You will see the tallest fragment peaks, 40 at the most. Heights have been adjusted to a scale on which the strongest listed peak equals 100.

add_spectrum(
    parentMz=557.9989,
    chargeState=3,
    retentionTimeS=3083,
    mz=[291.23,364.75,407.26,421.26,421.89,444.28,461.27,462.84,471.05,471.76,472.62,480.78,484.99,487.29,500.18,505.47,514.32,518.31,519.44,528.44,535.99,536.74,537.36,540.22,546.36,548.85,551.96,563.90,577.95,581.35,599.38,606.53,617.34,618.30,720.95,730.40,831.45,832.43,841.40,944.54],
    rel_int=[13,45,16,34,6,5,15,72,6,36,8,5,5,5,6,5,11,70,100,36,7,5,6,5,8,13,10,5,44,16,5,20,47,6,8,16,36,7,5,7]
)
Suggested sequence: [TMT6plex]-TLHFITLVGTQGR
Reliability: firm
PTMs: a TMT 6/10/11-plex tag on the N-terminus | Chemical formula: C73[13C]4H127N20[15N]O20 | Monoisotopic mass: 1670.9671 Da | Mass error: +4.7 ppm | Share of listed intensity explained: 89% | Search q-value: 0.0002 | Protein's organism: Mus musculus | Measured neutral mass: 1670.975 Da | Order not shown by the fragments: T1-L2, T10-Q11, G12-R13
Peak labels: {"461.27": "y(4)", "518.31": "y(5) +G", "617.34": "y(6) +V", "730.40": "y(7) +L", "831.45": "y(8) +T", "944.54": "y(9) +I", "546.36": "y(10)++ +F", "444.28": "b(2) +[TMT6plex]-TL", "581.35": "b(3) +H", "291.23": "b(3)++", "364.75": "b(4)++ +F", "841.40": "b(5) +I", "421.26": "b(5)++", "471.76": "b(6)++ +T", "528.44": "b(7)++ +L", "577.95": "b(8)++ +V", "606.53": "b(9)++ +G", "720.95": "b(11)++ +TQ", "500.18": "y(5)-H2O", "599.38": "y(6)-H2O", "407.26": "y(8)-H2O++", "537.36": "y(10)-H2O++", "462.84": "b(6)-H2O++", "519.44": "b(7)-H2O++", "551.96": "prec-H2O+++", "618.30": "y(6) isotope", "832.43": "y(8) isotope"}

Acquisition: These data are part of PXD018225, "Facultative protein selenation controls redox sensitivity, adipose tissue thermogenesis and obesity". The sample was taken from Mus musculus. The digesting enzyme was trypsin. MS instrument: LTQ Orbitrap Velos | fragmentation: CID. MS2 resolution: low (0.5 m/z tolerance).